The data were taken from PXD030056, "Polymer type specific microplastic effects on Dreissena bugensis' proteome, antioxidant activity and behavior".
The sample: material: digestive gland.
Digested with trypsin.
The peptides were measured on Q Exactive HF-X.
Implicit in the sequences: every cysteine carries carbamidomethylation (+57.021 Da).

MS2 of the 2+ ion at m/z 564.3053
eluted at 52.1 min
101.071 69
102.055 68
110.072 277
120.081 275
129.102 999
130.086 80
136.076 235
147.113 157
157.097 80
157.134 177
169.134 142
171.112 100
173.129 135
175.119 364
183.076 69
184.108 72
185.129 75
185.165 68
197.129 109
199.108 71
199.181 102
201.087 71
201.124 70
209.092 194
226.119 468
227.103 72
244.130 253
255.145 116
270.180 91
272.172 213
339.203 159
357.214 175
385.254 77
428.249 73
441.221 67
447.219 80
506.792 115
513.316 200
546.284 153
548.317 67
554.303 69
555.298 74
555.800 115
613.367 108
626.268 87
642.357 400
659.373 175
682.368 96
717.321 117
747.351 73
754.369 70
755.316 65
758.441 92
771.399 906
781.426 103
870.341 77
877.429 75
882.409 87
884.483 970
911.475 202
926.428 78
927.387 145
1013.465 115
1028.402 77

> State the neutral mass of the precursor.
Take the m/z, subtract 1.00728, multiply what remains by 2, and you get 1126.596 Da.

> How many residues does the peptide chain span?
A total of 9 residues.

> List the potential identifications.
  DKLEEQLPR - secure

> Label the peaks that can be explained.
y1 175.119, y2 272.172, y3 385.254, y4 513.316, y5 642.357, y6 771.399, y7 884.483, y8(2+) 506.792, b2 244.130, b3 357.214, y2-17 255.145, y6-17 754.369, b2-18 226.119, b2-17 227.103, b3-18 339.203, precursor-18(2+) 555.298, immonium Q 101.071, immonium E 102.055

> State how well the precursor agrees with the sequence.
The calculated m/z is 564.3064, so the error is -1.9 ppm.

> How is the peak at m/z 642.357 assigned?
The ion y5 accounts for m/z 642.357: the last 5 residues (EQLPR), charge 1+.

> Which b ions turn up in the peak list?
b2 and b3.